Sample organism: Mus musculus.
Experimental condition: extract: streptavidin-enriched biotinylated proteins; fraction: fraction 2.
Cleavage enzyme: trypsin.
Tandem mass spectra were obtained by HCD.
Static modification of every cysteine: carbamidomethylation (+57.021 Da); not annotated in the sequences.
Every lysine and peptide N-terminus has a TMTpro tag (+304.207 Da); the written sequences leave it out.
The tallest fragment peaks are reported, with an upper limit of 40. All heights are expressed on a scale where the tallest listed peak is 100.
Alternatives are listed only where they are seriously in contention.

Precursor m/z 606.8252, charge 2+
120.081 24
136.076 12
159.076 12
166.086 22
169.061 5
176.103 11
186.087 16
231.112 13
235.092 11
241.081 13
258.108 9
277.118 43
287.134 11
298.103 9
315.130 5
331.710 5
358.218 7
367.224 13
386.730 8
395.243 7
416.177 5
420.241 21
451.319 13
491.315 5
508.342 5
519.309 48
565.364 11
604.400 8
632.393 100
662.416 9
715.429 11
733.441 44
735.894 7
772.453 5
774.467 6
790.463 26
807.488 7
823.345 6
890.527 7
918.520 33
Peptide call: DVLTGQEF (0.99)
Modifications: only the fixed ones
Chemical formula: C48[13C]7H86N10[15N]2O18
Explained intensity: 72%
Cleavages seen: 7 of 7
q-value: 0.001
Taxon: Mus musculus
Neutral mass: 1211.636 Da
Specificity: one end was not made by the enzyme
Residues whose order the peaks leave open: none
Assignments:
120.081 24 imm F
136.076 12 ?
159.076 12 int. TG
166.086 22 y1
169.061 5 ?
176.103 11 ?
186.087 16 int. GQ
231.112 13 ?
235.092 11 ?
241.081 13 ?
258.108 9 int. QE
277.118 43 y2-H2O
287.134 11 int. TGQ
298.103 9 ?
315.130 5 int. GQE
331.710 5 ?
358.218 7 ?
367.224 13 ?
386.730 8 ?
395.243 7 ?
416.177 5 int. TGQE
420.241 21 b1
451.319 13 ?
491.315 5 a2
508.342 5 ?
519.309 48 b2
565.364 11 ?
604.400 8 a3
632.393 100 b3
662.416 9 ?
715.429 11 b4-H2O
733.441 44 b4
735.894 7 ?
772.453 5 b5-H2O
774.467 6 ?
790.463 26 b5
807.488 7 ?
823.345 6 ?
890.527 7 a6
918.520 33 b6